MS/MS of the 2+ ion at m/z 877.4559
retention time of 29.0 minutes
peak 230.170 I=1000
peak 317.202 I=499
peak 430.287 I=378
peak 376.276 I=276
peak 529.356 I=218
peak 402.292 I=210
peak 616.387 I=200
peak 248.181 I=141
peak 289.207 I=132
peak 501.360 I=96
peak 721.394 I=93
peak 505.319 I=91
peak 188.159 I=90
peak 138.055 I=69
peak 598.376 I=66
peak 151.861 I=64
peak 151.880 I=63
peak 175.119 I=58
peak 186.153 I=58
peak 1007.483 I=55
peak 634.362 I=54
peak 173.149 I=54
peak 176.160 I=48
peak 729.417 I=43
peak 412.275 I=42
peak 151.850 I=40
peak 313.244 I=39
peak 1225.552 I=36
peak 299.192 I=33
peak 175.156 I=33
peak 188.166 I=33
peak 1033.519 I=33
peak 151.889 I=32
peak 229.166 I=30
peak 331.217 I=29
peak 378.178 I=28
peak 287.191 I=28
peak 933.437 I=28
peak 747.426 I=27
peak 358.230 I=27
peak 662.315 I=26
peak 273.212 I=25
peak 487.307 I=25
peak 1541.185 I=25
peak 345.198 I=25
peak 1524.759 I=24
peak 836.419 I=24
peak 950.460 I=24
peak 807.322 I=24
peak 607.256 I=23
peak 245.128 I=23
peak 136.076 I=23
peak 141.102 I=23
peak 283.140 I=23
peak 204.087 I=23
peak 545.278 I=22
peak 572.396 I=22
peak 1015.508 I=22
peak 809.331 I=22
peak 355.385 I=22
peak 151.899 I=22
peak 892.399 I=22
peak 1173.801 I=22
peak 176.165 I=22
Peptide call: [+229.1629]-SLVSMGNDSEEK[+229.1629] [99%]
Formula: C67[13C]8H126N16[15N]2O27S
Matched intensity: 72%
Bonds covered: 11 of 11
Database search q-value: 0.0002
Neutral mass: 1752.897 Da
Peak assignments:
- 230.170: tag ion
- 289.207: a1
- 317.202: b1
- 376.276: y1
- 402.292: a2
- 412.275: b2-H2O
- 430.287: b2
- 487.307: y2-H2O
- 501.360: a3
- 505.319: y2
- 529.356: b3
- 598.376: b4-H2O
- 616.387: b4
- 634.362: y3
- 721.394: y4
- 729.417: b5-H2O
- 747.426: b5
- 836.419: y5
- 933.437: y6-NH3
- 950.460: y6
- 1007.483: y7
- 1015.508: b8-H2O
- 1033.519: b8
- 1225.552: y9

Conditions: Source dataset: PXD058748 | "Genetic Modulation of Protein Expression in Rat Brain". This one is from Rattus norvegicus. Proteins were cut into peptides with trypsin. Which instrument and fragmentation? Orbitrap Fusion and HCD.